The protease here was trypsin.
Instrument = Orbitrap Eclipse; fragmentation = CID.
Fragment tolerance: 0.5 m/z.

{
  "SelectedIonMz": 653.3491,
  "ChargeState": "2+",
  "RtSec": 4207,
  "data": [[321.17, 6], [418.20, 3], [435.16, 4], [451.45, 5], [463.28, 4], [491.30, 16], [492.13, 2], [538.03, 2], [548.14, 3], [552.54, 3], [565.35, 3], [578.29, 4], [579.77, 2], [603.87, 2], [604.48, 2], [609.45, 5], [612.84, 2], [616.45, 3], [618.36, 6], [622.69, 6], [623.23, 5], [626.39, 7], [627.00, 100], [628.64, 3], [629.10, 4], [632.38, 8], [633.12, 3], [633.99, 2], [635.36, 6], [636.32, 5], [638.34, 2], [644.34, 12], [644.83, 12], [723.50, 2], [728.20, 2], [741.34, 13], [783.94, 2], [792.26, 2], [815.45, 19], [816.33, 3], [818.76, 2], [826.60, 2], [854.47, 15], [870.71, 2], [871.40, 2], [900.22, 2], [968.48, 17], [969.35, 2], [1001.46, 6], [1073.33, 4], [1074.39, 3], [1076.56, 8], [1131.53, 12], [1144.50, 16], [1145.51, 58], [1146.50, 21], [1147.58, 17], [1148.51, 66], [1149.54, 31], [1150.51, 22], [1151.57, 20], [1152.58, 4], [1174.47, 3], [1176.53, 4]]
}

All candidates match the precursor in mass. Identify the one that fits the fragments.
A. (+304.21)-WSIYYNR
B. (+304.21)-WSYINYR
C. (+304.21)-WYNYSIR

B, sequence (+304.21)-WSYINYR.

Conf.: 99%
Fragment assignments: 565.35 y4; 815.45 y6; 491.30 b1; 578.29 b2; 741.34 b3; 854.47 b4; 968.48 b5; 1131.53 b6; 321.17 y2-NH3; 435.16 y3-NH3; 463.28 a1; 644.34 precursor-H2O 2+; 492.13 b1 13C; 816.33 y6 13C; 969.35 b5 13C